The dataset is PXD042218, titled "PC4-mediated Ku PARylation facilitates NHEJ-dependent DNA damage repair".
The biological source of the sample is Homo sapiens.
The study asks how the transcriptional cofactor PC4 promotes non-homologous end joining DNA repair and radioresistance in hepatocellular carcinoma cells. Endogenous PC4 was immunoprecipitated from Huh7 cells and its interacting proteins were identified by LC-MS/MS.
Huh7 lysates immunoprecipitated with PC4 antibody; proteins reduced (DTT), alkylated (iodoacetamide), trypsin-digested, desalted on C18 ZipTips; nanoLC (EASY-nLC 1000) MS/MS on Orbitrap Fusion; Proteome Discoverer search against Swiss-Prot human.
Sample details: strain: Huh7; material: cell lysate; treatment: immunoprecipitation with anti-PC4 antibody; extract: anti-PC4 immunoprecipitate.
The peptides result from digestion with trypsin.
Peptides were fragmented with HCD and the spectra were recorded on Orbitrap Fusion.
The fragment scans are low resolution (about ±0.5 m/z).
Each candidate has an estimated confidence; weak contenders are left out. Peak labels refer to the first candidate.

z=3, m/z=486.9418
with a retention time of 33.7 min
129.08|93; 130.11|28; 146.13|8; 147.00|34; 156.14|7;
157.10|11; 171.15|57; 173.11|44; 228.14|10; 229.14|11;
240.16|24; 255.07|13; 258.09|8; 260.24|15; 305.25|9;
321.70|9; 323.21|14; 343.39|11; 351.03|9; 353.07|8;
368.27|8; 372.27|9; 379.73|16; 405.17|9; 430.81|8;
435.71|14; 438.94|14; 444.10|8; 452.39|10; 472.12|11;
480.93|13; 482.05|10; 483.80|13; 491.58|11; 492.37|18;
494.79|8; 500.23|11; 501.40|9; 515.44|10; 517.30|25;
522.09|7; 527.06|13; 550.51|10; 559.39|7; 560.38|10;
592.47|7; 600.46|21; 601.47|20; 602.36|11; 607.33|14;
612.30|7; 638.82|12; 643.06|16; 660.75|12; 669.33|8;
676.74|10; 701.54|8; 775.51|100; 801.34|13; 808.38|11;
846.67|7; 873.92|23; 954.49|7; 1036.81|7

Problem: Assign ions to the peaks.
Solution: 147.00 (y(1) +K) | 260.24 (y(2) +I) | 517.30 (y(4) +QE) | 323.21 (y(5) 2+ +K) | 379.73 (y(6) 2+ +L) | 444.10 (y(11) 3+) | 258.09 (b(2) +EK) | 701.54 (b(6)) | 472.12 (b(8) 2+ +LK) | 600.46 (b(10) 2+ +QE) | 129.08 (y(1)-H2O) | 372.27 (y(3)-NH3) | 500.23 (y(4)-NH3) | 240.16 (b(2)-H2O) | 527.06 (b(9)-H2O 2+)

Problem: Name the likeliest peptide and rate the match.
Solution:
- EKTVQDLKQEIK [near certain, 99%]